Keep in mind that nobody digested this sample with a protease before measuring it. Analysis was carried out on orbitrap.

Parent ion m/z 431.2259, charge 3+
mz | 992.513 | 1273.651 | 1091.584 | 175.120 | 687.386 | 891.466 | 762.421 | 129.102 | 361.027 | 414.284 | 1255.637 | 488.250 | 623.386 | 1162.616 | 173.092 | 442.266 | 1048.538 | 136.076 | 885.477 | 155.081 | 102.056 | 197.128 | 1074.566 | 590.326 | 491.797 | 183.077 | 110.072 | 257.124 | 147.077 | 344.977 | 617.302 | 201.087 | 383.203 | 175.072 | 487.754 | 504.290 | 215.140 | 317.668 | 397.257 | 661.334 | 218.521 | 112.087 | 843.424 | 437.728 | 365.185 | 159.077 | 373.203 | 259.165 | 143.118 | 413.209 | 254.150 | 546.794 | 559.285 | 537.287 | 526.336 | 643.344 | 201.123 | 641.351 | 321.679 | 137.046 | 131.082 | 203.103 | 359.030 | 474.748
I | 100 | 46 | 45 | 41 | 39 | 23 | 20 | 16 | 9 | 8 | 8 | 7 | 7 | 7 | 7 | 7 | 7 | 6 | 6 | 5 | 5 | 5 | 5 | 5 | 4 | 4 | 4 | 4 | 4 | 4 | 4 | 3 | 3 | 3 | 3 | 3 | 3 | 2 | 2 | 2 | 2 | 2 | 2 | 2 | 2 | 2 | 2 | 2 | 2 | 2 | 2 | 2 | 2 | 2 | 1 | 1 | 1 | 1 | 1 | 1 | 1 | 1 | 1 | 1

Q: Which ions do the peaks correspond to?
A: 102.056 a(1) | 112.087 immonium R-NH3 | 147.077 SS-CO internal | 173.092 a(2) | 175.072 SS internal | 175.120 y(1) | 183.077 b(2)-H2O | 201.087 b(2) | 201.123 VT internal | 317.668 y(5)++ | 373.203 y(6)-NH3++ | 437.728 y(7)-NH3++ | 487.754 y(8)-H2O++ | 488.250 y(8)-NH3++ | 537.287 y(9)-H2O++ | 559.285 b(10)++ | 617.302 y(5)-NH3 | 762.421 y(6) | 891.466 y(7) | 992.513 y(8) | 1074.566 y(9)-NH3 | 1091.584 y(9) | 1162.616 y(10)

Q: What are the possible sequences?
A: EAVTEKSSRER (confidence 0.99)

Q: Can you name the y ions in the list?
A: y1, y5, y6, y7, y8, y9 and y10.